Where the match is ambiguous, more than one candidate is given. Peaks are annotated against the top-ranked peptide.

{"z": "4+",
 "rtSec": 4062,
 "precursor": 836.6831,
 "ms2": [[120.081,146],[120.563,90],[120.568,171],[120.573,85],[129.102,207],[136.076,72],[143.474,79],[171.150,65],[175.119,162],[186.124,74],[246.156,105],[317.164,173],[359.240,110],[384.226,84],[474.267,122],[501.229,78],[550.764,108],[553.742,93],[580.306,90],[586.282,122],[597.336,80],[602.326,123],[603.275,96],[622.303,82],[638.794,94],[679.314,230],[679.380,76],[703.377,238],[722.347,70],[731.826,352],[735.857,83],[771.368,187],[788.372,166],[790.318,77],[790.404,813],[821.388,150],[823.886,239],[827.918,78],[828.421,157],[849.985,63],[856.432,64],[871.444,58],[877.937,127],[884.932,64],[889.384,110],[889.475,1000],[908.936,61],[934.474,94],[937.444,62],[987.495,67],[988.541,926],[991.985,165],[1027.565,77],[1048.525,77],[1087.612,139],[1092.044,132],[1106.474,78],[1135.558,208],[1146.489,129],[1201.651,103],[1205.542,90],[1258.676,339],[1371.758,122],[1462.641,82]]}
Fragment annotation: 175.119 -> y1; 246.156 -> y2; 359.240 -> y3; 474.267 -> y4; 602.326 -> y5; 703.377 -> y6; 790.404 -> y7; 889.475 -> y8; 988.541 -> y9; 1087.612 -> y10; 1201.651 -> y11; 1258.676 -> y12; 1371.758 -> y13; 317.164 -> b2; 1106.474 -> b9; 553.742 -> b9^2+; 1205.542 -> b10; 603.275 -> b10^2+; 638.794 -> b11^2+; 1462.641 -> b13; 731.826 -> b13^2+; 788.372 -> b14^2+; 823.886 -> b15^2+; 908.936 -> b17^2+; 937.444 -> b18^2+; 384.226 -> int. VLGN; 120.081 -> imm. F
Likeliest peptide: MK[Carbamidomethyl]PGC[Carbamidomethyl]EQFAVAADIALGGVLGNVVVSTQDIAR [55%] or M[Carbamidomethyl]KPGC[Carbamidomethyl]EQFAVAADIALGGVLGNVVVSTQDIAR [10%]
Too few site-determining ions to place the modification firmly.

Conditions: Taxonomy: Caenorhabditis elegans. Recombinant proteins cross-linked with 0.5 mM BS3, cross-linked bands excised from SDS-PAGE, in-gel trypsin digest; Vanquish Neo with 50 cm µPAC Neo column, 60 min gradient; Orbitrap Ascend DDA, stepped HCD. Sample conditions: treatment: BS3 cross-linking; dose: 0.5 mM BS3; extract: in-gel trypsin digest of cross-linked bands. Peptides were generated by digestion with trypsin. The instrument used was Orbitrap Ascend.